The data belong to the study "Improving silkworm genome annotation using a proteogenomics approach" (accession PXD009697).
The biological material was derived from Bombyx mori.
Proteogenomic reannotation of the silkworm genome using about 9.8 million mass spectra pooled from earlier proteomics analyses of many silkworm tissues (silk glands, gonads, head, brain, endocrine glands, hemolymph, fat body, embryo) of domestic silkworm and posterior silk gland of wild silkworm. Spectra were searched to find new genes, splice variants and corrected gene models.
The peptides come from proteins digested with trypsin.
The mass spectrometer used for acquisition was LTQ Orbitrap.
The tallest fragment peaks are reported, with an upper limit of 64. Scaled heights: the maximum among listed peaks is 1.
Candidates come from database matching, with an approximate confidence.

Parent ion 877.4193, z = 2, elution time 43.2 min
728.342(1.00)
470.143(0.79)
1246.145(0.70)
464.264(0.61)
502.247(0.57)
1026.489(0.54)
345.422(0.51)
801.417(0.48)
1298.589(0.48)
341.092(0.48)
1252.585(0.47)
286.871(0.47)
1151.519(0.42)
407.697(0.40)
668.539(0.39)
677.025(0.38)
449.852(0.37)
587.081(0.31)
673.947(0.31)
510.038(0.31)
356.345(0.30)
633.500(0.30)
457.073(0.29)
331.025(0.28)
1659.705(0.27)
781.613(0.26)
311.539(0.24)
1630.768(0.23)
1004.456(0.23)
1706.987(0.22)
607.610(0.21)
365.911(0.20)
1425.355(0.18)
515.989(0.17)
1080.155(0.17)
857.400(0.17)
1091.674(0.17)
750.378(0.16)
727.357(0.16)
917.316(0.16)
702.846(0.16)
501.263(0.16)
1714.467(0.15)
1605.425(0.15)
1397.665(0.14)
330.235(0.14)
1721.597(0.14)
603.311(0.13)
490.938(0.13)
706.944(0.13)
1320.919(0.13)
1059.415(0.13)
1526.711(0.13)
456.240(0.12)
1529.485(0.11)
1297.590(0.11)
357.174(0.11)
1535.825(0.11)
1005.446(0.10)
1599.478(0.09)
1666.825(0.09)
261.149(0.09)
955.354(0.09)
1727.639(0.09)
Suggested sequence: VQEVFFEFPQ[Deamidated]PEQ[Deamidated]K
Confidence in the match: secure
PTMs: deamidation on Q10 and deamidation on Q13
Explained intensity: 27%
Bond coverage: 7 of 13
Protein: Uncharacterized protein (A0A8R1WF36)
Observed mass: 1752.824 Da
Residues the ladder does not order: V1-Q2, E7-F8, P9-Q10, P11-K14
Ion assignments:
mz,ion
502.247,y4
728.342,y6 +PQ[Deamidated]
1004.456,y8 +EF
1151.519,y9 +F
1298.589,y10 +F
1397.665,y11 +V
1526.711,y12 +E
357.174,b3 +VQE
456.240,b4 +V
603.311,b5 +F
750.378,b6 +F
1026.489,b8 +EF
1252.585,b10 +PQ[Deamidated]
857.400,y7-H2O